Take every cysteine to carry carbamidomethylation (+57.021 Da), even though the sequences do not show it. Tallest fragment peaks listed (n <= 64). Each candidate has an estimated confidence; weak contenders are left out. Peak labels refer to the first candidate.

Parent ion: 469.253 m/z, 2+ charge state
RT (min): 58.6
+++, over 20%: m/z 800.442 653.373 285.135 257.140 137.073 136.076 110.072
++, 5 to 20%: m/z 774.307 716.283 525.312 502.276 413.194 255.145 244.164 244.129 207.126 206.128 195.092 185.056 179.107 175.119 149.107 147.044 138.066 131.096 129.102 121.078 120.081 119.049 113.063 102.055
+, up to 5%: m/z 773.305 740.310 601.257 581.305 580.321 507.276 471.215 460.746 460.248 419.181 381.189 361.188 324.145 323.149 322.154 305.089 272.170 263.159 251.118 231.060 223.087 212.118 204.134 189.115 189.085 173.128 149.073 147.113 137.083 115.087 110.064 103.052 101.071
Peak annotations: imm. H (110.072) | imm. F (120.081) | y1 (175.119) | y2-NH3 (255.145) | a2 (257.140) | y5^2 (263.159) | y2 (272.170) | b2 (285.135) | b3-H2O (324.145) | b4 (413.194) | precursor-H2O^2 (460.248) | precursor-NH3^2 (460.746) | y5 (525.312) | y7 (653.373) | y8 (800.442)
Putative IDs:
- HFGAPGVPR (very high)
Modifications: none; Elemental formula: C43H64N14O10; Theoretical neutral mass: 936.4930 Da; Intensity explained: 40%; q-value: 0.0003; From protein: Large ribosomal subunit protein uL15/eL18 domain-containing protein (LOC112286733, A9S3J2); Protein's organism: Physcomitrium patens

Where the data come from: Source species: Physcomitrium patens. 15N metabolic labelling of protonema, mill homogenisation, SDS extraction, FASP tryptic digestion; nanoLC C18 50 cm gradient on Q Exactive Plus, positive mode, top-12 HCD data-dependent acquisition. Sample conditions: material: protonema; treatment: high light; time: 1 h; mixed genotypes: wild type background (plastid roGFP2 sensor line) and gr1 knockout. Proteins were digested with trypsin. Frag. method: HCD.